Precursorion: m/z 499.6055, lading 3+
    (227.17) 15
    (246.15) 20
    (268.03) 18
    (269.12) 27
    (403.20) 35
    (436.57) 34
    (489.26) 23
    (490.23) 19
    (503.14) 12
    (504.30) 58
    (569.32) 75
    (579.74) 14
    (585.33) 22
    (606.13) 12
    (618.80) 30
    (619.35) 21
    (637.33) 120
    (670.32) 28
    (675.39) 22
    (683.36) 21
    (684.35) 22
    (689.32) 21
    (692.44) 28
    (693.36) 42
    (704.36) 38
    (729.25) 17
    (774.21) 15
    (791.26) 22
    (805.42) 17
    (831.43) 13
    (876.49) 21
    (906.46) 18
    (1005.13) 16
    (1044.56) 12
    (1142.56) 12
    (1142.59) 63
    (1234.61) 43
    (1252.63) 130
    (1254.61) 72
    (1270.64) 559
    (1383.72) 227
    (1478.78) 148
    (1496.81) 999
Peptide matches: {"LLQTHVTK[hydroxyisobutyryl]EGER": "90%"}
Precursor error: -3.2 ppm | Explained intensity: 69% | Backbone bonds with an ion: 6 of 11 | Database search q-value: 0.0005 | Measured neutral mass: 1495.795 Da | Residues the ladder does not order: T4-V6, E9-R12
Marked peaks: y4 (490.23), y5 +K[hydroxyisobutyryl] (704.36), y6 +T (805.42), y6²⁺ (403.20), y9 +THV (1142.59), y10 +Q (1270.64), y11 +L (1383.72), b2 +LL (227.17), b8²⁺ (504.30), y10-H2O (1252.63), y11-H2O²⁺ (683.36), b6-NH3 (675.39), p (1496.81)

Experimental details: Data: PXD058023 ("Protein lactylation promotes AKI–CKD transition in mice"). The sample was taken from Mus musculus. Conditions of this sample: material: kidney. Digested with trypsin. The peptides were measured on timsTOF Pro. The software merged each recognised isotope cluster into one peak at charge 1.